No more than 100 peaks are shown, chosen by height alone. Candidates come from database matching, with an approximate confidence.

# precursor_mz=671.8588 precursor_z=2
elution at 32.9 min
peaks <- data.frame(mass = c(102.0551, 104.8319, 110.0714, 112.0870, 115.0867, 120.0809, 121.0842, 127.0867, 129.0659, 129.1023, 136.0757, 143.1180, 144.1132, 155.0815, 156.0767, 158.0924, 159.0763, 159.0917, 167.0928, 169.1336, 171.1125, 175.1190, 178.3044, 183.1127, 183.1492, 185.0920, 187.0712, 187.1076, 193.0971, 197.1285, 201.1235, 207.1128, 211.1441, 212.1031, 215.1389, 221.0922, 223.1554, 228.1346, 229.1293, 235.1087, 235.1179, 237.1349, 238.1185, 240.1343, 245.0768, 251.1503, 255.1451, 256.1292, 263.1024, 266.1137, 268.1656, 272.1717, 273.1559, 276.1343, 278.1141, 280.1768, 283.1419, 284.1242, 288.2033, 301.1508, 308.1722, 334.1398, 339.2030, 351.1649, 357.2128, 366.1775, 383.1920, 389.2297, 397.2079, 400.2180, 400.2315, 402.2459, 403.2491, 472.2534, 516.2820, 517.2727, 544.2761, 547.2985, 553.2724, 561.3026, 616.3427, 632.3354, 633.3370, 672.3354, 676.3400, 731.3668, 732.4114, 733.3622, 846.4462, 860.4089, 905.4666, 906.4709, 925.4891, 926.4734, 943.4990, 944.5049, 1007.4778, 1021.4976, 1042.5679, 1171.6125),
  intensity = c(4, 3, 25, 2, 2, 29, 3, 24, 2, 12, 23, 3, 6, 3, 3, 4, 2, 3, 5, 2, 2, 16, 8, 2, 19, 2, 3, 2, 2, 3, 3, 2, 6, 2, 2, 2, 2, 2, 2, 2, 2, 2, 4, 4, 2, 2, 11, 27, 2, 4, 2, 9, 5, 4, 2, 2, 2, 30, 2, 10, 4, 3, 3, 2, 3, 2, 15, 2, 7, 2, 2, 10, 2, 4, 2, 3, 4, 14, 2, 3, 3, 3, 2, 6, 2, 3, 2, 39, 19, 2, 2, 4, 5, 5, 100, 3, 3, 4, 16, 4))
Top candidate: K(carb)EVPIGEFQPR
Posterior probability: 75%
Other candidates: (carb)-KEVPIGEFQPR (confidence 15%)
The peaks do not settle the modification site.
Protein: Epidermal cell surface receptor (O3P69_006595, A0AAW0U3A4)
Protein's organism: Scylla paramamosain
Observed mass: 1341.703 Da
Labelled peaks for the leading candidate: immonium E at 102.0551 | immonium R-NH3 at 112.0870 | immonium F at 120.0809 | immonium F isotope at 121.0842 | int. IG-CO at 143.1180 | a1+ at 144.1132 | y1-NH3+ at 158.0924 | int. GE-CO at 159.0763 | int. VP-CO at 169.1336 | int. IG at 171.1125 | y1+ at 175.1190 | int. PI-CO at 183.1492 | int. GE at 187.0712 | int. VP at 197.1285 | int. PI at 211.1441 | y2-NH3+ at 255.1451 | int. PIG at 268.1656 | y2+ at 272.1717 | a2+ at 273.1559 | int. FQ at 276.1343 | b2-H2O+ at 283.1419 | b2-NH3+ at 284.1242 | b2+ at 301.1508 | int. GEF at 334.1398 | b3-NH3+ at 383.1920 | int. PIGE at 397.2079 | b3+ at 400.2180 | y3+ at 400.2315 | int. PIGEF at 544.2761 | y4+ at 547.2985 | int. PIGEFQ at 672.3354 | y5+ at 676.3400 | y6+ at 733.3622 | y7+ at 846.4462 | y9+ at 1042.5679 | y10+ at 1171.6125

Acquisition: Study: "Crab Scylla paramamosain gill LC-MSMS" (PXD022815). In terms of species, the sample is from Scylla paramamosain. For digestion, trypsin was used. Tandem mass spectra were obtained on Orbitrap Fusion Lumos by means of HCD fragmentation.